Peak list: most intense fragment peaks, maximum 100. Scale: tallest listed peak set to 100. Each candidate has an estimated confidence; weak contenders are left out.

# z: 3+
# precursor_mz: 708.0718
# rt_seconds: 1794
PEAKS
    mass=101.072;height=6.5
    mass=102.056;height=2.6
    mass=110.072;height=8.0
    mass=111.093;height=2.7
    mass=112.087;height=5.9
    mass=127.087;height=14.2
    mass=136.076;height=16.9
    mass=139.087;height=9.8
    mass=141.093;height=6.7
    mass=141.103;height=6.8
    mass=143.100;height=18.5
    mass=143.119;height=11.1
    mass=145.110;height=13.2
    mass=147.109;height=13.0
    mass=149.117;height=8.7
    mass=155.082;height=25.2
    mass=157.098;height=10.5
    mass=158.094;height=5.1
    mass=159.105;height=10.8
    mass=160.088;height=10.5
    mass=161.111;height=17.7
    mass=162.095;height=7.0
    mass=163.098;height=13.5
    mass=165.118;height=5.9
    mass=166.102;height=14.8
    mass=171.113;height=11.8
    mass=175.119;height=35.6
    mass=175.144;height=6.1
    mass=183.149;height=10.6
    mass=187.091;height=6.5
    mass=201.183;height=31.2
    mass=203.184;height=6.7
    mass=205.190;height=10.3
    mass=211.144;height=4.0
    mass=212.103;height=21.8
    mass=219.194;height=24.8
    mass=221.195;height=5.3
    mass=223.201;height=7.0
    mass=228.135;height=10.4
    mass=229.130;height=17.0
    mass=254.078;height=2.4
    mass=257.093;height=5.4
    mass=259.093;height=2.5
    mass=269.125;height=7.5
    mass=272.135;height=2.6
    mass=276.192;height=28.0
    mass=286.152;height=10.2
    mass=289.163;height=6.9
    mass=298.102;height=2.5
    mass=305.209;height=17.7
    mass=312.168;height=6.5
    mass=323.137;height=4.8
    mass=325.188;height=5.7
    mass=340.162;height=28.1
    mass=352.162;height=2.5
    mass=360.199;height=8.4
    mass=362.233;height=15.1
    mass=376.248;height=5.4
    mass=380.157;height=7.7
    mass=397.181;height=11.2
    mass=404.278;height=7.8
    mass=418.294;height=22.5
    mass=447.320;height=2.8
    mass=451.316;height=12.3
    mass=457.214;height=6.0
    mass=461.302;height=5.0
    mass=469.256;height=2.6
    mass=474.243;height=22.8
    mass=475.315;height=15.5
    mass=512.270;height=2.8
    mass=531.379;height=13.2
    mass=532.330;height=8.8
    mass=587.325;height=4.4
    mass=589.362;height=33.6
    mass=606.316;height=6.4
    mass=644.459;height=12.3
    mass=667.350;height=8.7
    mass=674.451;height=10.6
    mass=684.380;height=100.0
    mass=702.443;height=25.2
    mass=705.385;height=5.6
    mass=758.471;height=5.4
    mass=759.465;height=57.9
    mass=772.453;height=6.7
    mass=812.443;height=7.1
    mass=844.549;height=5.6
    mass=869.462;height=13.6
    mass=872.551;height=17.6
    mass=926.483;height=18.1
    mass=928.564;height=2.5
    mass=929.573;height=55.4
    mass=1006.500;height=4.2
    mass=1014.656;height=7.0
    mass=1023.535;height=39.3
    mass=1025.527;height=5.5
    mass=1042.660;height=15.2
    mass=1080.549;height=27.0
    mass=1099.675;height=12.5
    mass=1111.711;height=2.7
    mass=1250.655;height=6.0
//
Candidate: [iTRAQ8plex]-GLGGIGLGLGPGGQPINANR
Assignment confidence: 0.99
PTMs: an iTRAQ 8-plex tag on the N-terminus
Calculated monoisotopic mass: 2121.1961 Da
Precursor mass error: -1.2 ppm
Matched intensity: 58%
Cleavages seen: 18 of 19
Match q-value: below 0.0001
Neutral mass: 2121.194 Da
Peak labels:
| m/z | ion |
|---|---|
| 101.072 | immonium Q |
| 112.087 | immonium R-NH3 |
| 127.087 | internal GP-CO |
| 143.119 | internal LG-CO |
| 155.082 | internal GP |
| 158.094 | y1-NH3 |
| 171.113 | internal LG |
| 175.119 | y1 |
| 183.149 | internal PI-CO |
| 211.144 | internal PI |
| 212.103 | internal GPG |
| 228.135 | internal IN |
| 269.125 | internal GPGG |
| 272.135 | y2-NH3 |
| 289.163 | y2 |
| 325.188 | internal PIN |
| 340.162 | internal PGGQ |
| 360.199 | y3 |
| 362.233 | b1 |
| 447.320 | a2 |
| 457.214 | y4-NH3 |
| 474.243 | y4 |
| 475.315 | b2 |
| 512.270 | y10²⁺ |
| 587.325 | y5 |
| 589.362 | b4 |
| 667.350 | y6-NH3 |
| 674.451 | a5 |
| 684.380 | y6 |
| 702.443 | b5 |
| 759.465 | b6 |
| 812.443 | y7 |
| 869.462 | y8 |
| 872.551 | b7 |
| 926.483 | y9 |
| 929.573 | b8 |
| 1006.500 | y10-NH3 |
| 1014.656 | a9 |
| 1023.535 | y10 |
| 1042.660 | b9 |
| 1080.549 | y11 |
| 1099.675 | b10 |
| 1250.655 | y13 |

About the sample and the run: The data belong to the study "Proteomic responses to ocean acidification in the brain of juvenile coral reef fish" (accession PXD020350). The biological source of the sample is Acanthochromis polyacanthus. The study examines how elevated CO2 (short-term, long-term developmental and inter-generational exposure) affects the brain proteome of 5-week-old juvenile spiny damselfish whose parents were either behaviourally sensitive or tolerant to elevated CO2. Pools of three brains per treatment and parental phenotype were labelled with iTRAQ 8-plex, giving two experiments (two family lines) each mixing four CO2 treatments for two parental phenotypes. Digestion enzyme: trypsin. Source instrument: Q Exactive HF.